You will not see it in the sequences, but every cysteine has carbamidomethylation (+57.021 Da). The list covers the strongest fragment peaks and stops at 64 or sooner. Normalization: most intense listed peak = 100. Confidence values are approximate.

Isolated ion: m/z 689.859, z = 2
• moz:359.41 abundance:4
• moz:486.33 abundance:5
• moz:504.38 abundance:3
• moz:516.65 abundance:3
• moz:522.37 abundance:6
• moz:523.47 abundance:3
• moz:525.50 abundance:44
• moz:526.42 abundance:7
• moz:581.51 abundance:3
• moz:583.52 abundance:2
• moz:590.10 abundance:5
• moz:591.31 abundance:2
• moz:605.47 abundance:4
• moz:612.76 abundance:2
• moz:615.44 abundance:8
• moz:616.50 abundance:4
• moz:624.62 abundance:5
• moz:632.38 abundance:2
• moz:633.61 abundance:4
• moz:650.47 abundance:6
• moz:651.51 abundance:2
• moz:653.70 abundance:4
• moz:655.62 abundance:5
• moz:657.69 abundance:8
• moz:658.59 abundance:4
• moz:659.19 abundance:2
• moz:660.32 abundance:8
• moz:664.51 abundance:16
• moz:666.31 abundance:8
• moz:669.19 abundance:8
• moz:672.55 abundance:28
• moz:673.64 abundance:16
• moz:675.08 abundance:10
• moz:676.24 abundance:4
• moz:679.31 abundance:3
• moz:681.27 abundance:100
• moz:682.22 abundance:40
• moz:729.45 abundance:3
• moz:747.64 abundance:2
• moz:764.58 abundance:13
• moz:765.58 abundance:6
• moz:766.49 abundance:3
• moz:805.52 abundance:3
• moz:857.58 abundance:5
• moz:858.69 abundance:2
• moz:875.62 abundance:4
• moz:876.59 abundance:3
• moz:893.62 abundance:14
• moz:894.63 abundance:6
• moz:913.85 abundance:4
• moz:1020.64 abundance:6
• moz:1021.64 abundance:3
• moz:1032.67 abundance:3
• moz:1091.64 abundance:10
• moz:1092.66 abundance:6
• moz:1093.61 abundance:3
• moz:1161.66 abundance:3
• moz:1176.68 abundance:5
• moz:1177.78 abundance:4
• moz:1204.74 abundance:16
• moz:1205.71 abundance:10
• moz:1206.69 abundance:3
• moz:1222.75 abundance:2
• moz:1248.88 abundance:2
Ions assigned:
| m/z | ion |
|---|---|
| 359.41 | y3 +ALR |
| 522.37 | y4 +Y |
| 650.47 | y5 +Q |
| 764.58 | y6 +N |
| 893.62 | y7 +E |
| 525.50 | y8²⁺ +R |
| 486.33 | b4 |
| 615.44 | b5 +E |
| 729.45 | b6 +N |
| 857.58 | b7 +Q |
| 1020.64 | b8 +Y |
| 1091.64 | b9 +A |
| 1204.74 | b10 +L |
| 504.38 | y4-H2O |
| 875.62 | y7-H2O |
| 1032.67 | y8-NH3 |
| 1161.66 | y9-NH3 |
| 1176.68 | a10 |
| 681.27 | prec-H2O²⁺ |
| 651.51 | y5 13C |
| 765.58 | y6 13C |
| 858.69 | b7 13C |
| 894.63 | y7 13C |
| 1021.64 | b8 13C |
| 1092.66 | b9 13C |
| 1205.71 | b10 13C |
Best hit: LSERENQYALR - 0.99
PTMs: none; Monoisotopic mass: 1377.7001 Da; Explained intensity: 55%; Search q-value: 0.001; From protein: Laminin subunit alpha-4 (LAMA4, Q16363); Taxon: Homo sapiens; Residues whose order the peaks leave open: L1-E3

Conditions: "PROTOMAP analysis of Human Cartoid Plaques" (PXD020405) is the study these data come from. The material is from Homo sapiens. The sample: material: carotid atherosclerotic plaque tissue; clinical group: carotid atherosclerosis; method: SDS-PAGE in-gel tryptic digest, label-free LC-MS/MS; fraction: gel band 1. The protease here was trypsin. MS/MS fragmentation: CID. Fragment tolerance: 0.5 m/z.